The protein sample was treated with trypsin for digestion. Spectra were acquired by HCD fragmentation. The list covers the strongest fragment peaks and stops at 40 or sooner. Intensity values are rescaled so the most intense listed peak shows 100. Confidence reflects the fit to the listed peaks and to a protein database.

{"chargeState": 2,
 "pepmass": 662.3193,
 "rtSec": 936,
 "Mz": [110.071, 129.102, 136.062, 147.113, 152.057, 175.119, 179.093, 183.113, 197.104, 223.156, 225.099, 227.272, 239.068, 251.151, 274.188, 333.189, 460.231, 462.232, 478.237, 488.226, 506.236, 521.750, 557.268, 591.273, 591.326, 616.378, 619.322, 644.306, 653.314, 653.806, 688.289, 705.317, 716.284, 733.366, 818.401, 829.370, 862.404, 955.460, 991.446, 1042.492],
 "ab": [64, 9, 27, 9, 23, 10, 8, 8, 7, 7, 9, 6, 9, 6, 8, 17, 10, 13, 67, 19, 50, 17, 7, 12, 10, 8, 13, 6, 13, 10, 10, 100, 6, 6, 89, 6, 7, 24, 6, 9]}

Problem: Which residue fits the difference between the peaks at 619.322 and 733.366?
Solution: A residue mass of 114.043, that of asparagine (N), matches the observed gap of 114.044.

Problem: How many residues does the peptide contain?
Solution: 12 residues.

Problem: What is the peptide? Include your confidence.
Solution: [-17.0265]-QVASHINEETGR
ID confidence: near certain, 99%

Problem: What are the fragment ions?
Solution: 110.071 is immonium H; 175.119 is y1; 183.113 is a2; 197.104 is SH-CO internal; 223.156 is HI-CO internal; 225.099 is SH internal; 251.151 is HI internal; 333.189 is y3; 462.232 is y4; 478.237 is y8^2; 488.226 is b5-H2O; 506.236 is b5; 521.750 is y9^2; 557.268 is y10^2; 591.273 is y5; 591.326 is a6; 619.322 is b6; 653.314 is precursor-H2O^2; 653.806 is precursor-NH3^2; 688.289 is y6-NH3; 705.317 is y6; 733.366 is b7; 818.401 is y7; 862.404 is b8; 955.460 is y8; 991.446 is b9; 1042.492 is y9

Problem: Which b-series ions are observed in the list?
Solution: b5, b6, b7, b8 and b9.

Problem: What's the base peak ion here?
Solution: For m/z 705.317, the assignment is y6: the last 6 residues (NEETGR), charge 1+.

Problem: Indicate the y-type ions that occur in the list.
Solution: y1, y3, y4, y5, y6, y7, y8, y9 and y10.